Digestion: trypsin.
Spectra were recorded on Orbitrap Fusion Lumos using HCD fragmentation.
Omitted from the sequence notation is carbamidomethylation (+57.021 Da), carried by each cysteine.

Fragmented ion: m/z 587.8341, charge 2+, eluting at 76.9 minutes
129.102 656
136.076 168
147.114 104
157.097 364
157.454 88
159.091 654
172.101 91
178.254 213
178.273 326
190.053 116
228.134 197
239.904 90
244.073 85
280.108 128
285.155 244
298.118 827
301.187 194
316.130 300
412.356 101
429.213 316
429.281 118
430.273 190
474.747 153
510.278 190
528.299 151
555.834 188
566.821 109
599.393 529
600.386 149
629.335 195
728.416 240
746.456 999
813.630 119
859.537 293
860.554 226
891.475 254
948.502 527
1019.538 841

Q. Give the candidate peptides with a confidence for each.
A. [Acetyl]-SWLFGIKGPK (prob. 99%)

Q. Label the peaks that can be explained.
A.
mz,ion
129.102,y1-H2O
147.114,y1
159.091,immonium W
298.118,b2-H2O
301.187,y3
316.130,b2
429.213,b3
429.281,y4
430.273,y8^2
599.393,y6
746.456,y7
859.537,y8

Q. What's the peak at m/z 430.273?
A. m/z 430.273 is due to y8^2, that is, the last 8 residues (LFGIKGPK), charge 2+.

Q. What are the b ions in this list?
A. b2 and b3.

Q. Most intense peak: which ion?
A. The signal at m/z 746.456 is annotated y7: the last 7 residues (FGIKGPK), charge 1+.